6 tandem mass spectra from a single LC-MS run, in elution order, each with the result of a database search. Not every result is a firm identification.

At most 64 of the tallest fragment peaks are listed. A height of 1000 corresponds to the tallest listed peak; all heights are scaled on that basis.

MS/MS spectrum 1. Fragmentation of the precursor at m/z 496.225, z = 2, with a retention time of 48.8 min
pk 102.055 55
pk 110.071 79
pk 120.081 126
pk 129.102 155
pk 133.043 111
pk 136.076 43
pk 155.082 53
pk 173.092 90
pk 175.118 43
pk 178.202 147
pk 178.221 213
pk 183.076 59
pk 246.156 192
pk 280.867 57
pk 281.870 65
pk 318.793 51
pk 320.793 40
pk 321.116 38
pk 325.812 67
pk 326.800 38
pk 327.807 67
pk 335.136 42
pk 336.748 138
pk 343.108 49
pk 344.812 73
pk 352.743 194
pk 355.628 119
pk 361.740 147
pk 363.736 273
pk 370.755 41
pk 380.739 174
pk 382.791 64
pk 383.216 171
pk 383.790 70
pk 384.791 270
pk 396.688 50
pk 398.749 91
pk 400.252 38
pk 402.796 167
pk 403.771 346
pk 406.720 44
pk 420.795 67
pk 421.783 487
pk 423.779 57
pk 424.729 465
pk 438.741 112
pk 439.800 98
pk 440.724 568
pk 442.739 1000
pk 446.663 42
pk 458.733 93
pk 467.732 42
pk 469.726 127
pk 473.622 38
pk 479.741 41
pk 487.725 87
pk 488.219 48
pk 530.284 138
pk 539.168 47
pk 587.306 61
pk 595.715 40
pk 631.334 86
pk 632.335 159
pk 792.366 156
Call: EAC[Carbamidomethyl]TFHRA
Assignment confidence: probable, 85%
Formula: C41H62N14O13S
Monoisotopic mass: 990.4341 Da
Neutral mass: 990.435 Da
Peak assignments: 246.156 [y2] | 383.216 [y3] | 530.284 [y4] | 120.081 [immonium F] | 133.043 [immonium C(cam)] | 173.092 [a2] | 631.334 [y5] | 110.071 [immonium H] | 183.076 [b2-H2O] | 102.055 [a1] | 343.108 [b3-H2O]

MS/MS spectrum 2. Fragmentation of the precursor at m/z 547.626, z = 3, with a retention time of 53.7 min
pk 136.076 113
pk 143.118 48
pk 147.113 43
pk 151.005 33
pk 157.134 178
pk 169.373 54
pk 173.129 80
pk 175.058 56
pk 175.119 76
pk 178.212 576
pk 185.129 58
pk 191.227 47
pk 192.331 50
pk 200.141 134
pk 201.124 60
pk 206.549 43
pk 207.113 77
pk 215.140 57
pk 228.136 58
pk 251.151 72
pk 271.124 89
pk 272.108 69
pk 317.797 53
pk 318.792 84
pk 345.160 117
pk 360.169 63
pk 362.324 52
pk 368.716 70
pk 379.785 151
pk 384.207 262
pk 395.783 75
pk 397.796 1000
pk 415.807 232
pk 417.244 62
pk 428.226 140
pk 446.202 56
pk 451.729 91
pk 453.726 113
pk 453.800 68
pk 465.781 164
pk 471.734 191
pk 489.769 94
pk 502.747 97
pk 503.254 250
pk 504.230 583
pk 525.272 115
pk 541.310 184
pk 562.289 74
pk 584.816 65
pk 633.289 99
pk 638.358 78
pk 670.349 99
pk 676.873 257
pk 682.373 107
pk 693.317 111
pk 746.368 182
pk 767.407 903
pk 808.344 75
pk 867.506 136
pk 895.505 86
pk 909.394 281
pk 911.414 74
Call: C[Carbamidomethyl]KALC[Carbamidomethyl]LKPELVN[Ammonia-loss]GR
Assignment confidence: unlikely, 35%
Competing matches: C[Carbamidomethyl]KALC[Carbamidomethyl]LKPEIVN[Ammonia-loss]GR [unlikely, 35%]
The sequence fits with Ile and with Leu.
Neutral mass: 1639.856 Da
Peak assignments, assuming the first: 767.407 [y7] | 384.207 [y7 2+] | 676.873 [y12 2+] | 541.310 [y5] | 746.368 [b6] | 428.226 [y4] | 345.160 [internal ALC[Carbamidomethyl]] | 670.349 [y6] | 633.289 [b5] | 271.124 [b2-H2O] | 895.505 [y8] | 175.119 [y1] | 272.108 [b2-NH3] | 584.816 [y10 2+] | 360.169 [b3]

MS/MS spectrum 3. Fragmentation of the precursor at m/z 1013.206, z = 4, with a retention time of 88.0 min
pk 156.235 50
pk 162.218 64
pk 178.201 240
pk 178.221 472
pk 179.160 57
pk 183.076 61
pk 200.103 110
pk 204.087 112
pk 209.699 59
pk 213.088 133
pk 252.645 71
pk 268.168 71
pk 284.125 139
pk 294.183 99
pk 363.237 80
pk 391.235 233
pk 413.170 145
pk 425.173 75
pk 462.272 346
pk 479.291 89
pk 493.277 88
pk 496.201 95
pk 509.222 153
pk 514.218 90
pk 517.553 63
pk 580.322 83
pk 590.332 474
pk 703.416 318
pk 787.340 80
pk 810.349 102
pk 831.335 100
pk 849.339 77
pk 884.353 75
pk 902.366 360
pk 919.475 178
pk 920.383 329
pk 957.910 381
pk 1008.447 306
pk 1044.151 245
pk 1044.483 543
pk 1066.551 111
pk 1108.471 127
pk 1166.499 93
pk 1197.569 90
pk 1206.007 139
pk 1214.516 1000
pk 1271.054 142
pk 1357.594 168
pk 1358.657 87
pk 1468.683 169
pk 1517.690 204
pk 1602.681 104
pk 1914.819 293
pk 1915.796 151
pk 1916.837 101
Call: C[Carbamidomethyl]SGTEGSVAAPPPVAQLPDAETPSEEDC[Carbamidomethyl]MFGN[Ammonia-loss]GKGYRGK
Assignment confidence: unlikely, 35%
Neutral mass: 4048.795 Da
Peak assignments: 1214.516 [y22 2+] | 1044.483 [y29 3+ isotope] | 590.332 [internal PPPVAQ] | 957.910 [y17 2+] | 902.366 [b10-H2O] | 462.272 [internal PPPVA] | 920.383 [b10] | 1008.447 [y18 2+] | 1914.819 [y17] | 1044.151 [y29 3+] | 391.235 [internal PPPV] | 919.475 [y9] | 1468.683 [y27 2+] | 1357.594 [y12] | 413.170 [internal PDAE] | 1271.054 [y23 2+] | 1206.007 [y22-NH3 2+] | 284.125 [internal PDA] | 213.088 [internal PD] | 1108.471 [y20 2+] | 1066.551 [y10] | 200.103 [internal AQ] | 831.335 [b9-H2O] | 294.183 [internal PPV] | 514.218 [internal PDAET] | 1197.569 [y11] | 493.277 [internal PPVAQ] | 580.322 [y5] | 849.339 [b9] | 268.168 [internal PVA]

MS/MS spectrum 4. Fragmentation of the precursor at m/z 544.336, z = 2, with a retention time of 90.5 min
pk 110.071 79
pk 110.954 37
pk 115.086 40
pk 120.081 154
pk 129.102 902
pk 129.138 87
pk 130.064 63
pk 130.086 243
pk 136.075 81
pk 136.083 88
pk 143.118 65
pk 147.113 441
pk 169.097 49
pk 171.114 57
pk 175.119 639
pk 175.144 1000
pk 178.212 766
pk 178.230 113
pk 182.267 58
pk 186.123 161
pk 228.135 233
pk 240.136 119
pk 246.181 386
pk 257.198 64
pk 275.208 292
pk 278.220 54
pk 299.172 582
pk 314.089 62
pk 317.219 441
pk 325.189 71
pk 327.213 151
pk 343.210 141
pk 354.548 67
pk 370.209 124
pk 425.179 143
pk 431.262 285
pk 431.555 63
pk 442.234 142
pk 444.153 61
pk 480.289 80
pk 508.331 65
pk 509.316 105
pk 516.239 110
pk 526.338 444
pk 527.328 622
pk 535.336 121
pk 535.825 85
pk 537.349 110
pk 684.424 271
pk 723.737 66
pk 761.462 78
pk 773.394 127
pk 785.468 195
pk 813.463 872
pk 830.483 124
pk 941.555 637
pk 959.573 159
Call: GLRPLFEKK
Assignment confidence: confident, 99%
Formula: C51H86N14O12
Monoisotopic mass: 1086.6550 Da
Neutral mass: 1086.657 Da
Peak assignments: 129.102 [y1-H2O] | 813.463 [b7] | 941.555 [b8] | 147.113 [y1] | 275.208 [y2] | 684.424 [b6] | 130.086 [y1-NH3] | 785.468 [a7] | 120.081 [immonium F] | 327.213 [b3] | 535.336 [precursor-H2O 2+] | 537.349 [b5] | 535.825 [precursor-NH3 2+] | 761.462 [y6] | 143.118 [a2] | 257.198 [y2-H2O] | 171.114 [b2]

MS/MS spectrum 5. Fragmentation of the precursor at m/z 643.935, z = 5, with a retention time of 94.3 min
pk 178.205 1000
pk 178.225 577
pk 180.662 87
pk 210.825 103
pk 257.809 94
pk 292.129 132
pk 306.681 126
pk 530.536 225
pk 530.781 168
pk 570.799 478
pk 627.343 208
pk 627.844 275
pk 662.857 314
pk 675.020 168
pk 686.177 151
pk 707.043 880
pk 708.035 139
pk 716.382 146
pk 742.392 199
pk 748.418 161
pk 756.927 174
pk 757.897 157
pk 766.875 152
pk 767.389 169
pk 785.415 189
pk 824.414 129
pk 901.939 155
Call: GAYQNNEIKHIYTISSAALSASYKADTVAK selected as M+1
Assignment confidence: possible, 60%
Neutral mass: 3214.639 Da (M+1 peak)
Peak assignments: 570.799 [y11 2+] | 662.857 [y13 2+] | 627.844 [y12 2+ isotope] | 627.343 [y12 2+] | 785.415 [y16 2+] | 901.939 [b16-NH3 2+] | 766.875 [b13 2+] | 292.129 [b3]

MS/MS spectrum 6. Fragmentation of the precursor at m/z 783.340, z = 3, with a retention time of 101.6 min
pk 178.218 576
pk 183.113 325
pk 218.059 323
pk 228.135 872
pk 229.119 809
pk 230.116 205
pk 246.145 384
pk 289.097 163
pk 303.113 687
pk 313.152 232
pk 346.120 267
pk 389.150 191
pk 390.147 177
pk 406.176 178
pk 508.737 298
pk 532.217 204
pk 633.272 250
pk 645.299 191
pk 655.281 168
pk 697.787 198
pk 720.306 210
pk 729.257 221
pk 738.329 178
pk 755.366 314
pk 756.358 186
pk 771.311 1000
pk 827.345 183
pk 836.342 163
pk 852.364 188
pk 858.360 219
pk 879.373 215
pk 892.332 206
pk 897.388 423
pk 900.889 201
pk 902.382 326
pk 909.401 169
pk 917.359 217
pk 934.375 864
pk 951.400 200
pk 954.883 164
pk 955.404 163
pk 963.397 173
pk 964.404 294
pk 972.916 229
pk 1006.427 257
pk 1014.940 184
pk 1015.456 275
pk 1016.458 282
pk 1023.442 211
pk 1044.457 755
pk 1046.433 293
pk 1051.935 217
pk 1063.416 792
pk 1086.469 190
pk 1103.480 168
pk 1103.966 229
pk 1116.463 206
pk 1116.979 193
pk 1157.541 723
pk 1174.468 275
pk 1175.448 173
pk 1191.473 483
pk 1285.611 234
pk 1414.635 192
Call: not identified
Neutral mass: 2346.998 Da

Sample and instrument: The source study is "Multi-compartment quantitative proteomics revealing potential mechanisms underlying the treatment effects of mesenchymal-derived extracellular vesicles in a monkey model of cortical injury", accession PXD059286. The sample is from Macaca mulatta. Recorded for this sample: material: depleted plasma; health: cortical injury of primary motor cortex; time: 14 days after injury (before second infusion). Proteolysis: trypsin. The instrument in this experiment was Orbitrap Fusion Lumos; ions were fragmented by HCD.